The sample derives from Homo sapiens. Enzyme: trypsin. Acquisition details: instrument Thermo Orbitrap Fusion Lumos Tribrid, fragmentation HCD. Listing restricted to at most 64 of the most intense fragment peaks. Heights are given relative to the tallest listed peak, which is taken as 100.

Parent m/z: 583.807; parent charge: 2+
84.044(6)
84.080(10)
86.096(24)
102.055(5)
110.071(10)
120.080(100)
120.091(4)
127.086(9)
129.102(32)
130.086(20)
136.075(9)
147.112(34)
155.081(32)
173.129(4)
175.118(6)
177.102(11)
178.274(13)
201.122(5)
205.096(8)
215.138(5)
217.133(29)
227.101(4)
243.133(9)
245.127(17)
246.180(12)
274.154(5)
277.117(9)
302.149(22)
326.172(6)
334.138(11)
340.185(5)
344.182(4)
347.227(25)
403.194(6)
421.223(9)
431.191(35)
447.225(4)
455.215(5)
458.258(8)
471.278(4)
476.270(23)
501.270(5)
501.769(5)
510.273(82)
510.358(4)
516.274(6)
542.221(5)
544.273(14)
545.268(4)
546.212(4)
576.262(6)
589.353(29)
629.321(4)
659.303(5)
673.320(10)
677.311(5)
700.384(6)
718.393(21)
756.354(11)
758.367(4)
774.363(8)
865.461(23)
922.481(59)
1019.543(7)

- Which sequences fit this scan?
    FPGFEIETVK: secure

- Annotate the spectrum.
  imm E-H2O (84.044) | imm K-NH3 (84.080) | imm L/I (86.096) | imm E (102.055) | imm F (120.080) | int. PG-CO (127.086) | y1-H2O (129.102) | y1-NH3 (130.086) | y1 (147.112) | int. PG (155.081) | int. TV-CO (173.129) | int. GF-CO (177.102) | int. TV (201.122) | int. GF (205.096) | int. EI-CO (215.138) | a2 (217.133) | int. EI (243.133) | b2 (245.127) | y2 (246.180) | a3 (274.154) | int. FE (277.117) | b3 (302.149) | int. IET-H2O (326.172) | int. GFE (334.138) | int. IET (344.182) | y3 (347.227) | int. PGFE (431.191) | int. GFEI (447.225) | y4-H2O (458.258) | y4 (476.270) | y9-H2O++ (501.270) | y9-H2O++ isotope (501.769) | y9++ (510.273) | int. PGFEI (544.273) | y5 (589.353) | int. PGFEIE (673.320) | y6-H2O (700.384) | y6 (718.393) | y7 (865.461) | y8 (922.481) | y9 (1019.543)

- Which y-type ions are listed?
  y1, y2, y3, y4, y5, y6, y7, y8 and y9.